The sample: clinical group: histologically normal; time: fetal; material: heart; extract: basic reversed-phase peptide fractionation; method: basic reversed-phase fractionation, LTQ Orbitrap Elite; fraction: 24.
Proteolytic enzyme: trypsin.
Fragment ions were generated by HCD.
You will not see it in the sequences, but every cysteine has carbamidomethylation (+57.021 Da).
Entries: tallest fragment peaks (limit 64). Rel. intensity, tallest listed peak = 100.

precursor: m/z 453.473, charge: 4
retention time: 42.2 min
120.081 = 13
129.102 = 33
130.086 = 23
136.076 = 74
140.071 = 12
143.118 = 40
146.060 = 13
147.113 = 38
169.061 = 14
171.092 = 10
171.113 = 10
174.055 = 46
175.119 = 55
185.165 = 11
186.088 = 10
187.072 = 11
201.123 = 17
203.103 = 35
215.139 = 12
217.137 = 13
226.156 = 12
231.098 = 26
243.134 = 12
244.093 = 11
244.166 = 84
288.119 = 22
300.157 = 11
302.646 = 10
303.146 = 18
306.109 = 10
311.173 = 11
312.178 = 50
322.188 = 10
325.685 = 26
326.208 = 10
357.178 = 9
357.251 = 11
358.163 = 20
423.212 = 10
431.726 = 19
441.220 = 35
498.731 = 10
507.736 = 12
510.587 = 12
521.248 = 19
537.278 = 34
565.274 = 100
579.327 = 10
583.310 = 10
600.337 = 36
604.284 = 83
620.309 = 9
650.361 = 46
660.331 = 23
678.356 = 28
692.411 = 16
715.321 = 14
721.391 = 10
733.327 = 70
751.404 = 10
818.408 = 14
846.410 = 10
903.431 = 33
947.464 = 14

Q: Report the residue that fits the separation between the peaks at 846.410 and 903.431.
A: Subtraction gives 57.021, which matches the residue mass of glycine (G) (57.021).

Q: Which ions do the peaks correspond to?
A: 175.119 [y1 +R]; 312.178 [y2 +H]; 441.220 [y3 +E]; 604.284 [y4 +Y]; 302.646 [y4²⁺]; 733.327 [y5 +E]; 846.410 [y6 +L]; 903.431 [y7 +G]; 565.274 [b5]; 678.356 [b6 +L]; 423.212 [y3-H2O]; 715.321 [y5-H2O]; 358.163 [y5-H2O²⁺]; 507.736 [y8-H2O²⁺]; 303.146 [b2-NH3]; 947.464 [b9-H2O]; 537.278 [a5]; 650.361 [a6]; 143.118 [internal GL-CO]; 169.061 [internal EG-H2O]; 171.113 [internal GL]; 187.072 [internal EG]; 203.103 [internal TE-CO]; 215.139 [internal LT]; 231.098 [internal TE]; 243.134 [internal LE]; 288.119 [internal TEG]; 300.157 [internal EGL]; 136.076 [imm Y]

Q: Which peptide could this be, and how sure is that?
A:
#1 YRSTGLTEGLEYEHR (prob. 99%)

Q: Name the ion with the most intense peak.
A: The peak at m/z 565.274 is the ion b5, which here means the first 5 residues (YRSTG), charge 1+.

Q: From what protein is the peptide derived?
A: Titin (TTN, Q8WZ42), residues 30918 to 30932.